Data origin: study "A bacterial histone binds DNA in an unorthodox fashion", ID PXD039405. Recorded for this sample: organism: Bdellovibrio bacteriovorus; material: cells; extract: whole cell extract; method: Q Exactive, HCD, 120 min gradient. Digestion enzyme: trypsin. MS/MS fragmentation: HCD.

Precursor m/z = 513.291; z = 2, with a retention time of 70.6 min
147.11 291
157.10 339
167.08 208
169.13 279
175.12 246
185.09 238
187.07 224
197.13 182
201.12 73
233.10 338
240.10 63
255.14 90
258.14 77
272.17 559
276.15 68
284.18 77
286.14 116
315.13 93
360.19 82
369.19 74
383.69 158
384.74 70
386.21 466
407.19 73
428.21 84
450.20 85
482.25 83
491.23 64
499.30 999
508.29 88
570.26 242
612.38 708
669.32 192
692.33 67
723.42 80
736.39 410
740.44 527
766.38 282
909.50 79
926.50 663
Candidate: VGEQLLNPR
Estimated confidence: 99%
Alternative assignments: none found
Modifications: none; Elemental formula: C44H76N14O14; Theoretical neutral mass: 1024.5665 Da; Bond coverage: 8 of 8; Source protein: Elongation factor G 1 (fusA1, Q6MJ13); Observed mass: 1024.567 Da
Labelled peaks: 157.10 (b2) | 175.12 (y1) | 187.07 (int(GE)) | 255.14 (y2-NH3) | 258.14 (a3) | 272.17 (y2) | 286.14 (b3) | 315.13 (int(GEQ)) | 369.19 (y3-NH3) | 386.21 (y3) | 428.21 (int(GEQL)) | 499.30 (y4) | 612.38 (y5) | 723.42 (y6-NH3) | 736.39 (b7-H2O) | 740.44 (y6) | 926.50 (y8)